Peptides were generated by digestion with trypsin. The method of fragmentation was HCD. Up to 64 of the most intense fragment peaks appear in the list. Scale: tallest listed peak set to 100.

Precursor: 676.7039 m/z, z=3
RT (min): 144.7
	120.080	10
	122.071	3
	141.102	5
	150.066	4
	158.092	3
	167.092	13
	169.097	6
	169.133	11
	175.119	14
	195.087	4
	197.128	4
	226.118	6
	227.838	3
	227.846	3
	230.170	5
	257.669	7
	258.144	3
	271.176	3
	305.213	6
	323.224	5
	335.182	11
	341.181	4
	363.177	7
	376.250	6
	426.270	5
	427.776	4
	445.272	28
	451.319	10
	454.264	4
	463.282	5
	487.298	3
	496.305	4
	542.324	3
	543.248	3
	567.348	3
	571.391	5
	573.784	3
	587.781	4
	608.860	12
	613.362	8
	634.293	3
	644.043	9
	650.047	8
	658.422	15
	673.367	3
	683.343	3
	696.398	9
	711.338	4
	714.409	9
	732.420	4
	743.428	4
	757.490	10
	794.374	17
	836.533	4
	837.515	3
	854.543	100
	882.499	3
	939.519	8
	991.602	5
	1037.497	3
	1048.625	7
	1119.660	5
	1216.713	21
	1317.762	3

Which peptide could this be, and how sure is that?
1. [TMTpro]-AS[Phospho]PATPAGHPVSGLLLR (99%)

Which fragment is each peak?
y1 +R	175.119
y5	571.391
y6 +S	658.422
y7 +V	757.490
y8 +P	854.543
y8²⁺	427.776
y9 +H	991.602
y9²⁺	496.305
y10 +G	1048.625
y11 +A	1119.660
y12 +P	1216.713
y12²⁺	608.860
y13 +T	1317.762
y15²⁺ +PA	743.428
b1 +[TMTpro]-A	376.250
b2 +S[Phospho]	543.248
b4 +PA	711.338
b8	1037.497
b9²⁺ +H	587.781
y1-NH3	158.092
y2-NH3	271.176
y8-H2O	836.533
y8-NH3	837.515
y9-H2O²⁺	487.298
b2-H3PO4	445.272
b3-H3PO4	542.324
b4-H3PO4	613.362
b5-H3PO4	714.409
b5-H2O	794.374
b7-H3PO4	882.499
b8-H3PO4	939.519
a4	683.343
parent-H3PO4³⁺	644.043
internal PA-CO	141.102
internal GH-CO	167.092
internal PA	169.097
internal PV-CO	169.133
internal GH	195.087
internal PV	197.128
internal PAG	226.118
internal SGL	258.144
internal ATPA	341.181
internal PAGH	363.177
internal PVSGL	454.264
internal PVSGLL	567.348
tag ion	305.213

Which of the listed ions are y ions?
y1, y5, y6, y7, y8, y9, y10, y11, y12, y13 and y15.

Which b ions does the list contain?
b1, b2, b4, b8 and b9.

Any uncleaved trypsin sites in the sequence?
No missed sites.

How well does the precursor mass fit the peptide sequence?
We calculate m/z 676.7036, so the error is +0.4 ppm.